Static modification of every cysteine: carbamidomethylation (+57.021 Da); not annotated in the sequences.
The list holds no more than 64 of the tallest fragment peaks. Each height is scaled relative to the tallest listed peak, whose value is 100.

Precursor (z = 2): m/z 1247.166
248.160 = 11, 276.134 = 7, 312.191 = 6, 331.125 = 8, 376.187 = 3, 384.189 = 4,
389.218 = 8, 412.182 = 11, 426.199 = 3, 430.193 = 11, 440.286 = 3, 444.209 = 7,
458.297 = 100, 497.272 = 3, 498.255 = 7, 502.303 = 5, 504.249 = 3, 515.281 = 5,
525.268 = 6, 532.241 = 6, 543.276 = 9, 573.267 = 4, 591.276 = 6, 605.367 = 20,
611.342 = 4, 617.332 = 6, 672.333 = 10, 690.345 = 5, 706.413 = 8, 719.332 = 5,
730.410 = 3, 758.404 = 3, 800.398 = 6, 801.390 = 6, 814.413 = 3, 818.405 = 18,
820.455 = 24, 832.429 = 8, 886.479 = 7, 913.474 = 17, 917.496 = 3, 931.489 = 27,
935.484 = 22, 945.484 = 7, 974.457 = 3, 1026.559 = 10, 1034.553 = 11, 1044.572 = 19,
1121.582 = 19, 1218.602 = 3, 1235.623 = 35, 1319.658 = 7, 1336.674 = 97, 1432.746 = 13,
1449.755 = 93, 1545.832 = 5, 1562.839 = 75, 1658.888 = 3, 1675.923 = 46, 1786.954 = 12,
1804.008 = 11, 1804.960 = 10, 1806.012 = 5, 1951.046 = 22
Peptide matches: {"VGSADLFQLLLTNSVDNTFPLTK": "99%"}
PTMs: none
Theoretical neutral mass: 2492.3163 Da
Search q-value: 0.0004
Neutral mass: 2492.317 Da
Stretches of unproven order: V1-D5, P20-L21, T22-K23
Fragment assignments: y2 at 248.160 | y4 at 458.297 | y5 at 605.367 | y6 at 706.413 | y7 at 820.455 | y8 at 935.484 | y9 at 1034.553 | y10 at 1121.582 | y11 at 1235.623 | y12 at 1336.674 | y13 at 1449.755 | y14 at 1562.839 | y15 at 1675.923 | y17 at 1951.046 | b5 at 430.193 | b6 at 543.276 | b7 at 690.345 | b8 at 818.405 | b9 at 931.489 | b10 at 1044.572 | y4-H2O at 440.286 | y11-NH3 at 1218.602 | y12-NH3 at 1319.658 | y15-NH3 at 1658.888 | y16-NH3 at 1786.954 | b5-H2O at 412.182 | b6-H2O at 525.268 | b7-H2O at 672.333 | b8-H2O at 800.398 | b9-H2O at 913.474 | b10-H2O at 1026.559 | a6 at 515.281 | int. FQ at 276.134 | int. PLT at 312.191 | int. DNT at 331.125 | int. DLF at 376.187 | int. LFQ at 389.218 | int. LFQL at 502.303

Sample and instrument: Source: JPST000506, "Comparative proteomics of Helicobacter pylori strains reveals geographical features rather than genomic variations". Sample details: organism: Helicobacter pylori. Proteins were proteolysed with trypsin.